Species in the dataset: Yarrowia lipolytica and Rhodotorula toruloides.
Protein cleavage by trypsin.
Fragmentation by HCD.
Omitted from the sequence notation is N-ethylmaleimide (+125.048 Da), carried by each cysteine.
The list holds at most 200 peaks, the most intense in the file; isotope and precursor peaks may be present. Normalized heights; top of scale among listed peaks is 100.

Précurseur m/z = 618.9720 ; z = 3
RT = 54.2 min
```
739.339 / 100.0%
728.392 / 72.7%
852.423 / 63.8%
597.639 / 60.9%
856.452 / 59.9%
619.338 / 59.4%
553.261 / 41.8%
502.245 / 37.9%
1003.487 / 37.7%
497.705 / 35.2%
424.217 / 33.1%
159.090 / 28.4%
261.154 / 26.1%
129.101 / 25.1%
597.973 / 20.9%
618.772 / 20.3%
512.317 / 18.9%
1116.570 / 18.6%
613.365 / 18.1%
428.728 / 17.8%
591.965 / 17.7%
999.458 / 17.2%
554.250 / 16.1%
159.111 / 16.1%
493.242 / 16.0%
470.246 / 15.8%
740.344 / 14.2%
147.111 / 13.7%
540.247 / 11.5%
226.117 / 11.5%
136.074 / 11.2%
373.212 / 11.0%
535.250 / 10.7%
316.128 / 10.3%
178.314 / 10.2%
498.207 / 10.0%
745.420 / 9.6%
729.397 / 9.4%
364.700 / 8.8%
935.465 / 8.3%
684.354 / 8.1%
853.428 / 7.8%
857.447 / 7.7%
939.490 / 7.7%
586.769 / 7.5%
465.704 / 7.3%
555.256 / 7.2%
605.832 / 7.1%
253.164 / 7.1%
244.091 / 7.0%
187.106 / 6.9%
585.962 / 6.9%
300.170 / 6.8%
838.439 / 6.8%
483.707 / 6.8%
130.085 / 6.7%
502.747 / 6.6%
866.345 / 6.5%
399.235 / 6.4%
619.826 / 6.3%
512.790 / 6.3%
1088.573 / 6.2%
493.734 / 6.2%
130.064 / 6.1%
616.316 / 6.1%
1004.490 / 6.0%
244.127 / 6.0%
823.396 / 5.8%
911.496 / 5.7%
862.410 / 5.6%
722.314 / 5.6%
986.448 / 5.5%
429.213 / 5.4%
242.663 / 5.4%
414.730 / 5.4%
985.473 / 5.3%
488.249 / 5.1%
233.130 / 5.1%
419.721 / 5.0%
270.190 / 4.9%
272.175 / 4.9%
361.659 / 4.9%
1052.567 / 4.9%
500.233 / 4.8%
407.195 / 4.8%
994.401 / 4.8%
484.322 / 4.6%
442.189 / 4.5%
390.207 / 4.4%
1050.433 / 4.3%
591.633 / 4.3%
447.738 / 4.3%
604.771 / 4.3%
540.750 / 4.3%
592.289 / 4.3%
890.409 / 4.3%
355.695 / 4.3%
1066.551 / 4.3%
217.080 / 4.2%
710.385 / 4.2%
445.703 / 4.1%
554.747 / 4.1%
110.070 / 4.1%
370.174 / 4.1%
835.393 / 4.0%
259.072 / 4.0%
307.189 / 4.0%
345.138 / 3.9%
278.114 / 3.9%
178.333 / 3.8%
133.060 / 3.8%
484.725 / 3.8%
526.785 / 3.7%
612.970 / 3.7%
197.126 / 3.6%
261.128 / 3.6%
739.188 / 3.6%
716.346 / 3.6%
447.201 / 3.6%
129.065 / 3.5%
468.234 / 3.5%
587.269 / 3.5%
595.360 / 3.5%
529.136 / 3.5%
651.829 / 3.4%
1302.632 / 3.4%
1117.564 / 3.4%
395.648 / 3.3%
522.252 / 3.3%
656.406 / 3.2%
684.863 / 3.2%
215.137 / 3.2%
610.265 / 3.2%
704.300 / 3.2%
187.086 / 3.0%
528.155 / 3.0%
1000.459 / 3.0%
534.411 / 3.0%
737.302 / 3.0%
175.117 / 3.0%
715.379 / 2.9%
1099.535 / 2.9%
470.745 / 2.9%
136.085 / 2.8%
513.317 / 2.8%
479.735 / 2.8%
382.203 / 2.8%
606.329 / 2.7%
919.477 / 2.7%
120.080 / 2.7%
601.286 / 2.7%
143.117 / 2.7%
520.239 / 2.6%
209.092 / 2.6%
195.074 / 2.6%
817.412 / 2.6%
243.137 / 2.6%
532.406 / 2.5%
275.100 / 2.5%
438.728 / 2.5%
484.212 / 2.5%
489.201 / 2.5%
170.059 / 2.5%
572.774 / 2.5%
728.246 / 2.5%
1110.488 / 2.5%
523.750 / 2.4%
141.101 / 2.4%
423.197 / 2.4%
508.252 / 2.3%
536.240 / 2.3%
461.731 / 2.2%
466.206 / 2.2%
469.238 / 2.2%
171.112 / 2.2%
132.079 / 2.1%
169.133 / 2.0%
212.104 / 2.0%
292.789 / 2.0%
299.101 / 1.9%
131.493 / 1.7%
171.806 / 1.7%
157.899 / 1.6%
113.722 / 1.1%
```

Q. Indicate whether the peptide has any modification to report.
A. Yes - oxidation on M8.

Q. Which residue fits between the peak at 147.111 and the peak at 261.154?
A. A difference of 114.043 is observed; it matches asparagine (N), residue mass 114.043.

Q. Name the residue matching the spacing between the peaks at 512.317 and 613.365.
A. Gap of 101.048 observed, consistent with residue mass 101.048 for threonine (T).

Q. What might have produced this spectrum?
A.
  LREITDQM(+15.99)LWEYNK, 0.99

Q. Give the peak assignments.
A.
* 147.111 = y1
* 261.154 = y2
* 424.217 = y3
* 553.261 = y4
* 739.339 = y5
* 370.174 = y5++
* 852.423 = y6
* 999.458 = y7
* 500.233 = y7++
* 270.190 = b2
* 399.235 = b3
* 512.317 = b4
* 613.365 = b5
* 307.189 = b5++
* 728.392 = b6
* 364.700 = b6++
* 856.452 = b7
* 428.728 = b7++
* 1003.487 = b8
* 502.245 = b8++
* 1116.570 = b9
* 651.829 = b10++
* 716.346 = b11++
* 129.101 = y1-H2O
* 130.085 = y1-NH3
* 244.127 = y2-NH3
* 407.195 = y3-NH3
* 535.250 = y4-H2O
* 536.240 = y4-NH3
* 722.314 = y5-NH3
* 361.659 = y5-NH3++
* 835.393 = y6-NH3
* 935.465 = y7-CH4SO
* 468.234 = y7-CH4SO++
* 1110.488 = y8-NH3
* 862.410 = y13-H2O++
* 253.164 = b2-NH3
* 382.203 = b3-NH3
* 595.360 = b5-H2O
* 710.385 = b6-H2O
* 355.695 = b6-H2O++
* 838.439 = b7-H2O
* 419.721 = b7-H2O++
* 939.490 = b8-CH4SO
* 985.473 = b8-H2O
* 493.242 = b8-H2O++
* 493.734 = b8-NH3++
* 1052.567 = b9-CH4SO
* 1099.535 = b9-NH3
* 484.322 = a4
* 1088.573 = a9
* 597.639 = p-CH4SO+++
* 612.970 = p-H2O+++
* 197.126 = int IT-H2O
* 215.137 = int IT
* 217.080 = int TD
* 233.130 = int M(+15.99)L-CO
* 244.091 = int DQ
* 261.128 = int M(+15.99)L
* 272.175 = int LW-CO
* 278.114 = int YN
* 300.170 = int LW
* 316.128 = int WE
* 345.138 = int TDQ
* 429.213 = int LWE
* 136.074 = imm(Y)
* 159.090 = imm(W)
* 502.747 = b8++ M+1
* 513.317 = b4 M+1
* 597.973 = p-CH4SO+++ M+1
* 729.397 = b6 M+1
* 740.344 = y5 M+1
* 853.428 = y6 M+1
* 1000.459 = y7 M+1
* 1004.490 = b8 M+1
* 1117.564 = b9 M+1

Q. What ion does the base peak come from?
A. The identity of the m/z 739.339 peak is y5: the last 5 residues (WEYNK), charge 1+.

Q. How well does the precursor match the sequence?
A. theoretical_mz=618.9733; error=-2.2 ppm.

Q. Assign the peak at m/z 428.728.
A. m/z 428.728: b7++, the first 7 residues (LREITDQ), charge 2+.